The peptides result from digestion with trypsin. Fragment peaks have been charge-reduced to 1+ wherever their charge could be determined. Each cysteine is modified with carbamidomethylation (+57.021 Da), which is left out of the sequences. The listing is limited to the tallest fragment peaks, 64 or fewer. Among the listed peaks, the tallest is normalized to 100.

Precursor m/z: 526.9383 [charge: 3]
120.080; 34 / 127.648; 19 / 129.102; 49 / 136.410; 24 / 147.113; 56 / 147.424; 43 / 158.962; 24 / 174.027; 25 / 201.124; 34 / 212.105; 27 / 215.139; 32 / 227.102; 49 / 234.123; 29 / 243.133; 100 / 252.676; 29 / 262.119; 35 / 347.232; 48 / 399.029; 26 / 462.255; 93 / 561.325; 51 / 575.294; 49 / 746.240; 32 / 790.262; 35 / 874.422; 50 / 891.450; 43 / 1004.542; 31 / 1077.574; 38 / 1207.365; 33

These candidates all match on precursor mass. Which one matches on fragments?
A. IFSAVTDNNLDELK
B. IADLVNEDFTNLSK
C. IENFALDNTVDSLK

C.

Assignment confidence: almost certain, 99%
Fragment ions: [(120.080, "immonium F"), (129.102, "y1-H2O"), (147.113, "y1"), (201.124, "internal TV"), (215.139, "a2"), (234.123, "internal NF-CO"), (243.133, "b2"), (262.119, "internal NF"), (347.232, "y3"), (462.255, "y4"), (561.325, "y5"), (575.294, "b5"), (874.422, "y8-NH3"), (891.450, "y8"), (1004.542, "y9")]